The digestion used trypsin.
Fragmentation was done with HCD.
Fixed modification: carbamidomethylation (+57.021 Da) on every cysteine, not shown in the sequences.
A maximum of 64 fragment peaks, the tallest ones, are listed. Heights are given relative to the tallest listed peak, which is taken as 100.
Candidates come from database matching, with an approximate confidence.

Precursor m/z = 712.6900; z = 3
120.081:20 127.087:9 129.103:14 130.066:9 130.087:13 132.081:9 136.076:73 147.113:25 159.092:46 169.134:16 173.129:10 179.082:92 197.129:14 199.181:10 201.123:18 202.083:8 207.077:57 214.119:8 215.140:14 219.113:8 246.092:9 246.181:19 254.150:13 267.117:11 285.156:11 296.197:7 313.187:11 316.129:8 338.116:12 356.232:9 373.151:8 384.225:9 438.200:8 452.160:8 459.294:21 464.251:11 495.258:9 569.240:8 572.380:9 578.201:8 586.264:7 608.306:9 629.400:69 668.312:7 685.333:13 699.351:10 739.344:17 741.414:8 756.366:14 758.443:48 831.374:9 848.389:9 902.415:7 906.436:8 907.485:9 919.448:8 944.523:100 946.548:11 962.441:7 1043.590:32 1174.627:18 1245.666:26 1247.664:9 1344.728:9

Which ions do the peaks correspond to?
mz,ion
147.113,y1 +K
246.181,y2 +V
173.129,y3 2+ +V
459.294,y4 +N
572.380,y5 +L
629.400,y6 +G
758.443,y7 +E
944.523,y8 +W
1043.590,y9 +V
1174.627,y10 +M
1245.666,y11 +A
1344.728,y12 +V
207.077,b1 +(carb)-Y
338.116,b2 +M
452.160,b3 +N
962.441,b9
129.103,y1-H2O
130.087,y1-NH3
741.414,y7-NH3
464.251,y8-NH3 2+
578.201,b5-H2O
179.082,a1
169.134,internal PV-CO
197.129,internal PV
202.083,internal NS
214.119,internal NV
246.092,internal MN
254.150,internal GPV
285.156,internal GLN
296.197,internal PVV
313.187,internal NVV
316.129,internal WE
373.151,internal WEG
384.225,internal GLNV
136.076,imm. Y
159.092,imm. W

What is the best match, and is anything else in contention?
1) (carb)-YMNSGPVVAMVWEGLNVVK: almost certain